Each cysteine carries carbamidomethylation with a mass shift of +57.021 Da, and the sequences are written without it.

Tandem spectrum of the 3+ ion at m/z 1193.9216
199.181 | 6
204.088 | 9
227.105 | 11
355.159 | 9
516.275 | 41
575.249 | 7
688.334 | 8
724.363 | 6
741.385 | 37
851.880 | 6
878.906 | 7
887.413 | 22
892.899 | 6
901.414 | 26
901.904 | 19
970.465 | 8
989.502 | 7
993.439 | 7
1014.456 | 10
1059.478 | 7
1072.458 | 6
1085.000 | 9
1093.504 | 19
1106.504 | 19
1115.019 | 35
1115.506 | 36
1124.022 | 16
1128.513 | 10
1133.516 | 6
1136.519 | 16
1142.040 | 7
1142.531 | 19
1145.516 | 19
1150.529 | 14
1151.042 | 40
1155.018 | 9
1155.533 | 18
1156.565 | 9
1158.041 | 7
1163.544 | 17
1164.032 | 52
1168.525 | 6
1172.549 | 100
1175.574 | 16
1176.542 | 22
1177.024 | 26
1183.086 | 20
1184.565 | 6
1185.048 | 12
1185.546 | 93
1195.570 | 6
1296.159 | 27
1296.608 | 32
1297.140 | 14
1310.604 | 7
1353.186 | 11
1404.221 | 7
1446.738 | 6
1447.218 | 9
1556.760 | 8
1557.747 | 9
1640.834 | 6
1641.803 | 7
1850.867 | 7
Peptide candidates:
#1 IPEQGYSTLPEPCPVRDPEPVYTNVPQPGNTK: 60%
Precursor neutral mass: 3578.743 Da
Fragment assignments:
199.181 | 6 = none
204.088 | 9 = none
227.105 | 11 = none
355.159 | 9 = none
516.275 | 41 = y5
575.249 | 7 = int PEQGY
688.334 | 8 = b6
724.363 | 6 = y7-NH3
741.385 | 37 = y7
851.880 | 6 = none
878.906 | 7 = none
887.413 | 22 = none
892.899 | 6 = none
901.414 | 26 = none
901.904 | 19 = none
970.465 | 8 = b17++
989.502 | 7 = b9
993.439 | 7 = none
1014.456 | 10 = none
1059.478 | 7 = none
1072.458 | 6 = none
1085.000 | 9 = none
1093.504 | 19 = none
1106.504 | 19 = none
1115.019 | 35 = none
1115.506 | 36 = none
1124.022 | 16 = none
1128.513 | 10 = none
1133.516 | 6 = none
1136.519 | 16 = none
1142.040 | 7 = none
1142.531 | 19 = none
1145.516 | 19 = none
1150.529 | 14 = none
1151.042 | 40 = none
1155.018 | 9 = none
1155.533 | 18 = none
1156.565 | 9 = none
1158.041 | 7 = none
1163.544 | 17 = none
1164.032 | 52 = none
1168.525 | 6 = none
1172.549 | 100 = none
1175.574 | 16 = none
1176.542 | 22 = none
1177.024 | 26 = none
1183.086 | 20 = y21++
1184.565 | 6 = none
1185.048 | 12 = none
1185.546 | 93 = none
1195.570 | 6 = none
1296.159 | 27 = none
1296.608 | 32 = none
1297.140 | 14 = none
1310.604 | 7 = none
1353.186 | 11 = none
1404.221 | 7 = none
1446.738 | 6 = y26++
1447.218 | 9 = none
1556.760 | 8 = y28++
1557.747 | 9 = none
1640.834 | 6 = y15
1641.803 | 7 = none
1850.867 | 7 = none

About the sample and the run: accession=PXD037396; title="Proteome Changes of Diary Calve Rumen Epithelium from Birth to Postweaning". This one is from Bos taurus. Conditions of this sample: strain: Holstein; material: rumen epithelium. Cleavage enzyme: trypsin. Fragmentation: HCD; instrument: Q Exactive HF.